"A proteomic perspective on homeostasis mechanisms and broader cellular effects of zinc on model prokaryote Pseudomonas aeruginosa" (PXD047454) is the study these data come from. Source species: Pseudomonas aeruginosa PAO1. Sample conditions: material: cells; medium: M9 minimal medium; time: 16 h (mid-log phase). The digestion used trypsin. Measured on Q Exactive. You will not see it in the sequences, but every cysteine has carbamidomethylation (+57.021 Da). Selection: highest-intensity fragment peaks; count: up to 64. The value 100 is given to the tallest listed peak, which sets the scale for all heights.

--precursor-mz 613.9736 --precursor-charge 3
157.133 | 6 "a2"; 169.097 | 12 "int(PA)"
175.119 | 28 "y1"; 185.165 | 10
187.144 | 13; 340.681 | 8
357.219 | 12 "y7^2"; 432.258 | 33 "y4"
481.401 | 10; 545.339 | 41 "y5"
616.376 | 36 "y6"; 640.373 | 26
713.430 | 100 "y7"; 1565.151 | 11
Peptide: LAGAEGAAADAGGDPALASVR
Chance of being right: 90%
Modifications: none
Molecular formula: C76H126N24O29
Calculated mass: 1838.9123 Da
Backbone bonds with an ion: 5 of 20
Source protein: Glucans biosynthesis glucosyltransferase H (opgH, Q9HUA6)
Protein positions: 41-61
Residues the ladder does not order: L1-D14, A18-V20